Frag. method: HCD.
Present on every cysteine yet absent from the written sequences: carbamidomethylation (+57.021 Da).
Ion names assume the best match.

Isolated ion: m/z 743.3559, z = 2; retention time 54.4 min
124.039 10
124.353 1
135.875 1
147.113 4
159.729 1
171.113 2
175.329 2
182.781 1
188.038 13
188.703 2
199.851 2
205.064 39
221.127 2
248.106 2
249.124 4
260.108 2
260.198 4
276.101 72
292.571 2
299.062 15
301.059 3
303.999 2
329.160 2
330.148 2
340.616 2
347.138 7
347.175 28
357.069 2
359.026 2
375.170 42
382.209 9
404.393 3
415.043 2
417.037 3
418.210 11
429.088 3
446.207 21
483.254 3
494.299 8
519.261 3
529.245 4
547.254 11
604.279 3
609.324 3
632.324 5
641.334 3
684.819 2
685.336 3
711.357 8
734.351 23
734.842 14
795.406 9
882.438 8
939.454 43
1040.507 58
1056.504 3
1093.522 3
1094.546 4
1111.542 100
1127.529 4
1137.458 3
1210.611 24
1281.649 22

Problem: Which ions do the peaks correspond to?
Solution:
m/z 147.113: y1
m/z 171.113: internal-AV
m/z 205.064: b2
m/z 248.106: a3
m/z 260.198: y2
m/z 276.101: b3
m/z 347.175: a4
m/z 375.170: b4
m/z 382.209: b5-64
m/z 418.210: a5
m/z 446.207: b5
m/z 483.254: b6-64
m/z 494.299: y4
m/z 519.261: a6
m/z 529.245: b6-18
m/z 547.254: b6
m/z 604.279: b7
m/z 609.324: y5
m/z 632.324: y12-18(2+)
m/z 641.334: y12(2+)
m/z 711.357: prec-64(2+)
m/z 734.351: prec-18(2+)
m/z 734.842: prec-17(2+)
m/z 795.406: y6
m/z 882.438: y7
m/z 939.454: y8
m/z 1040.507: y9
m/z 1111.542: y10
m/z 1210.611: y11
m/z 1281.649: y12

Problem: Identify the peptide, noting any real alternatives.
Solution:
1. GM[Oxidation]AVATGSWDSFLK, probability 99%

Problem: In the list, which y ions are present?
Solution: y1, y2, y4, y5, y6, y7, y8, y9, y10, y11 and y12.